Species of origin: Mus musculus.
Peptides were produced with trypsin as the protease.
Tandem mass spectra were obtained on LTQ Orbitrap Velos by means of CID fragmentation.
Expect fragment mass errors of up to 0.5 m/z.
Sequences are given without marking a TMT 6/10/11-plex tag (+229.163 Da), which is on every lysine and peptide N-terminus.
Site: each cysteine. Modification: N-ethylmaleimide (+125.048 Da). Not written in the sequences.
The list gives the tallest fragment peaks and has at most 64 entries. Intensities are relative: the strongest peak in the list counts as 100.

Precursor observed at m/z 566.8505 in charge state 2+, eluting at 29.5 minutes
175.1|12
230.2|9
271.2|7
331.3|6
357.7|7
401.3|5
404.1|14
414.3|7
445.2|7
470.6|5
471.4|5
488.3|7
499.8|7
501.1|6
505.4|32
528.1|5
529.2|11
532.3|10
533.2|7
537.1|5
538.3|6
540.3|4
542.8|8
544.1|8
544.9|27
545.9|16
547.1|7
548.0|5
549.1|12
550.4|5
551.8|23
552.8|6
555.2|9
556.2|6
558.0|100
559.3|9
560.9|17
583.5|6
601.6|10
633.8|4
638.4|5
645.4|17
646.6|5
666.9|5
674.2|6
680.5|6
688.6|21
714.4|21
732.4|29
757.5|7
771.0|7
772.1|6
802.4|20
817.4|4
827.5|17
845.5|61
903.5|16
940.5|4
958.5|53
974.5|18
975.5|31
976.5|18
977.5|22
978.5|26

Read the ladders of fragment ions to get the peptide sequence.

Precursor neutral mass is 1131.686 Da (m/z 566.8505, charge state 2+).

y series read C-terminus first; origin at water plus a proton (19.018):
y1 175.1: +156.1 = R
y3 401.3: +226.2 = perhaps E + P, or L/I + L/I (order unknown)
y4 488.3: +87.0 = S
y5 601.6: +113.3 = L/I
y6 688.6: +87.0 = S
y7 802.4: +113.8 = N
Step from the final y ion to the whole peptide (MH+): 330.3 = T with the terminal +229.16

Beginning at a proton (1.007), read the b ions from the N-terminus:
b1 331.3: +330.3 = T with the terminal +229.16
b2 445.2: +113.9 = N
b3 532.3: +87.1 = S
b4 645.4: +113.1 = L/I
b5 732.4: +87.0 = S
b6 845.5: +113.1 = L/I
b7 958.5: +113.0 = L/I
Gap from the last b ion to MH+ - H2O: 156.2 = R

Matched to TNSLSLIR, 1131.681 Da calc. These steps cannot tell L from I.

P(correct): 99%
Ions assigned: 558.0 is p-18^2, 845.5 is b6, 958.5 is b7, 732.4 is b5, 688.6 is y6, 714.4 is b5-18, 802.4 is y7, 827.5 is b6-18, 645.4 is b4, 175.1 is y1, 601.6 is y5, 532.3 is b3, 271.2 is y2-17, 445.2 is b2, 488.3 is y4, 331.3 is b1, 401.3 is y3